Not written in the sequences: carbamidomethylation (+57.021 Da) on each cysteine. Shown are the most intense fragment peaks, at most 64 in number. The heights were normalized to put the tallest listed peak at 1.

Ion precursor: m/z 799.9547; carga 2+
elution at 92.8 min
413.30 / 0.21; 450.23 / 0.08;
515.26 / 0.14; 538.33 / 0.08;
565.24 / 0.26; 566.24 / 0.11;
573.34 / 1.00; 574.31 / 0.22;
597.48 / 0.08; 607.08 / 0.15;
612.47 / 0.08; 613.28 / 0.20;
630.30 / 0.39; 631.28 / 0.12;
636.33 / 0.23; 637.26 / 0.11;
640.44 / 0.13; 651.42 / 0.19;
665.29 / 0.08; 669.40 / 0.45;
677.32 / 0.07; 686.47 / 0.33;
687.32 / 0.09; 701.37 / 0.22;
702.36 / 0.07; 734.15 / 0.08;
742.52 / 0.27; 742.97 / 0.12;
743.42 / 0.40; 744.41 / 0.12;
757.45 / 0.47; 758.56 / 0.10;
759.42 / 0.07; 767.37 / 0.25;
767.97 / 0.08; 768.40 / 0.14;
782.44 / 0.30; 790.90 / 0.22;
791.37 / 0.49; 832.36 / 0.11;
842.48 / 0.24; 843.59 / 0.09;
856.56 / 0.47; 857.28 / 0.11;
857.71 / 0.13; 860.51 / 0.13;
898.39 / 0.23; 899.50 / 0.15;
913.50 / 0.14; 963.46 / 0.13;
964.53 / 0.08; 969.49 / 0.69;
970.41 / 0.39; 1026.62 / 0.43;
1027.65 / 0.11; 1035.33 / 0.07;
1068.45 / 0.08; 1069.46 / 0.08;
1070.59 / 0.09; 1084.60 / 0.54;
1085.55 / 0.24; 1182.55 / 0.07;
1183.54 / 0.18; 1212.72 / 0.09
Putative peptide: DGTLKDIVAIPTSIR [0.99]
PTMs: none; Molecular formula: C70H123N19O23; Calculated mass: 1597.9039 Da; Explained intensity: 64%; Bonds covered: 8 of 14; From protein: ribose-5-phosphate isomerase (AB1Y20_023085, A0AB34JFN7); Residues: 83-97; Species: Prymnesium parvum; Precursor neutral mass: 1597.895 Da; Residues the ladder does not order: G2-L4, P11-R15
Interpreted peaks: {"515.26": "b5", "573.34": "y5", "574.31": "y5 isotope", "607.08": "y11++", "612.47": "b6-H2O", "613.28": "b6-NH3", "630.30": "b6", "631.28": "b6 isotope", "669.40": "y6-NH3", "686.47": "y6", "687.32": "y6 isotope", "742.52": "y14++", "743.42": "b7", "744.41": "b7 isotope", "757.45": "y7", "758.56": "y7 isotope", "791.37": "precursor-H2O++", "842.48": "b8", "843.59": "b8 isotope", "856.56": "y8", "913.50": "b9", "969.49": "y9", "970.41": "y9 isotope", "1026.62": "b10", "1027.65": "b10 isotope", "1084.60": "y10", "1085.55": "y10 isotope", "1212.72": "y11"}

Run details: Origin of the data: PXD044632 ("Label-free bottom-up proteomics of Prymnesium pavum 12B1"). Sample: Prymnesium parvum. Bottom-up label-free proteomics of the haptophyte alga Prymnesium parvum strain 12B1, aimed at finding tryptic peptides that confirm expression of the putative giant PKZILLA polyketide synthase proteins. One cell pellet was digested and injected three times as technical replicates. The protease here was trypsin. Instrument = Orbitrap Fusion; fragmentation = CID. Fragment m/z values are accurate only to about 0.5.